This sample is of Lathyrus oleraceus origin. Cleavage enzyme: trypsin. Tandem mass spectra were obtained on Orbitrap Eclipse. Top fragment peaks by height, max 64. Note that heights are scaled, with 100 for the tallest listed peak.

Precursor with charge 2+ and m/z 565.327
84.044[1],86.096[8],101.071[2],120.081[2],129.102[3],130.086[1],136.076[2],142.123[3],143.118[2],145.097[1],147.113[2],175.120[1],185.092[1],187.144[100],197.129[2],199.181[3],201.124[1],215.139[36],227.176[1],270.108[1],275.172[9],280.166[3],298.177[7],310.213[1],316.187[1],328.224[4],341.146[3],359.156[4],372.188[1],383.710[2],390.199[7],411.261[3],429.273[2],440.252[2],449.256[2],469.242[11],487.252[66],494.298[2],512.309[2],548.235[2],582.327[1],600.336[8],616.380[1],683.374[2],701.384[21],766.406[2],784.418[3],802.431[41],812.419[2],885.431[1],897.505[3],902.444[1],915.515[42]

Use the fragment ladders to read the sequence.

Neutral precursor mass: 1128.639 Da, from m/z 565.327 at charge 2+.

We read the y series from the C-terminus, starting from water plus a proton (19.018):
y1 147.113: +128.095 = K
y 275.172: +128.059 = a gap consistent with Q, or A + G
y 390.199: +115.027 = possibly D
y 487.252: +97.053 = P
y 600.336: +113.084 = L/I
y 701.384: +101.048 = T
y 802.431: +101.047 = T
y 915.515: +113.084 = L/I
From the last y ion to the whole peptide (MH+): 214.13 = a gap consistent with L/I + T

b series, N-terminal end first, starting from the mass of a proton (1.007):
b2 215.139: +214.132 = a gap consistent with L/I + T
b3 328.224: +113.085 = L/I
b4 429.273: +101.049 = T

Result: [214.132]LTTLP[115.027][128.059]K, incomplete where a mass is shown. I and L are not distinguished.

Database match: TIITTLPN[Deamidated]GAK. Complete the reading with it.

Gap 214.132 -> TI (214.132)
Gap 115.027 -> N[Deamidated] (115.027)
Gap 128.059 -> GA (128.059)
Whole peptide: calculated 1128.639 Da, measured 1128.639.

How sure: confident
Ion assignments: 147.113 (y1), 275.172 (y3), 390.199 (y4), 487.252 (y5), 600.336 (y6), 701.384 (y7), 802.431 (y8), 915.515 (y9), 215.139 (b2), 328.224 (b3), 429.273 (b4), 129.102 (y1-18), 130.086 (y1-17), 201.124 (y2-17), 372.188 (y4-18), 683.374 (y7-18), 784.418 (y8-18), 897.505 (y9-18), 449.256 (y9-18(2+)), 197.129 (b2-18), 310.213 (b3-18), 411.261 (b4-18), 512.309 (b5-18), 187.144 (a2), 199.181 (internal II-28), 227.176 (internal II), 270.108 (internal PN[Deamidated]G), 298.177 (internal ITT-18), 316.187 (internal ITT), 341.146 (internal PN[Deamidated]GA), 86.096 (immonium L/I)